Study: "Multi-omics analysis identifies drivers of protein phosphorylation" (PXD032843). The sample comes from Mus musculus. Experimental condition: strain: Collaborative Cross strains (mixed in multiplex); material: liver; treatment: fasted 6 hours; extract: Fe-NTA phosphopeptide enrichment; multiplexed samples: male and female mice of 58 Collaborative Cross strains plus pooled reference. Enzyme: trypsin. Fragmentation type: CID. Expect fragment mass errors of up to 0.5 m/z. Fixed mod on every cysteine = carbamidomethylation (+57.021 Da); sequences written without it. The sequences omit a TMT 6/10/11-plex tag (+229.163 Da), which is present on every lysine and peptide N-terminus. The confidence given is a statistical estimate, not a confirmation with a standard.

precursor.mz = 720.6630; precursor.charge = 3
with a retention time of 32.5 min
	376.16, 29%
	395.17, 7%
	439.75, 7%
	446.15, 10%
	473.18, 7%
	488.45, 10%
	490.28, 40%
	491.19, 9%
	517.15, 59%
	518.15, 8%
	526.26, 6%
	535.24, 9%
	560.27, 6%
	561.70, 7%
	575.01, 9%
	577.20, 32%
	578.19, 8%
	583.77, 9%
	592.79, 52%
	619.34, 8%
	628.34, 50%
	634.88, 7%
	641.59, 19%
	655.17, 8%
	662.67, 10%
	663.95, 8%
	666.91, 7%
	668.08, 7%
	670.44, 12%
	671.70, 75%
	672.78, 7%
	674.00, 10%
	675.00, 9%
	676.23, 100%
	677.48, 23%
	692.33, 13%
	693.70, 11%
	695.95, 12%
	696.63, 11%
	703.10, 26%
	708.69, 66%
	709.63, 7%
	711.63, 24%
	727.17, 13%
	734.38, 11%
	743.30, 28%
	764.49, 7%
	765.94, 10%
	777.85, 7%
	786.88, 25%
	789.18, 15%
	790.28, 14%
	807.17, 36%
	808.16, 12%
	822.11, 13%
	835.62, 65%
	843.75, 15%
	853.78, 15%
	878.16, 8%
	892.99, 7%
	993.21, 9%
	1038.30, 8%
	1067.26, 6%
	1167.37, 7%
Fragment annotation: 376.16: y_1 +K | 490.28: y_2 +N | 577.20: y_3 +S | 692.33: y_4 +D | 807.17: y_5 +D | 878.16: y_6 +A | 439.75: y_6²⁺ | 993.21: y_7 +D | 561.70: y_8²⁺ +E | 822.11: y_13²⁺ | 446.15: b_2 +SE | 517.15: b_3 +A | 727.17: b_5 +PL | 1038.30: b_8 +S[Phospho]GS | 1167.37: b_9 +E | 641.59: b_10²⁺ +D | 835.62: b_14²⁺ | 892.99: b_15²⁺ +N | 473.18: y_2-NH3 | 560.27: y_3-NH3 | 789.18: y_5-H2O | 535.24: b_9-H3PO4²⁺ | 592.79: b_10-H3PO4²⁺ | 628.34: b_11-H3PO4²⁺ | 743.30: b_13-H3PO4²⁺ | 786.88: b_14-H3PO4²⁺ | 843.75: b_15-H3PO4²⁺ | 491.19: y_2 M+1 | 518.15: b_3 M+1 | 578.19: y_3 M+1 | 808.16: y_5 M+1
Assignment: SEAPLS[Phospho]GSEDADDSNK (80%) or SEAPLSGS[Phospho]EDADDSNK (20%)
The peaks do not settle the modification site.
Organism: Mus musculus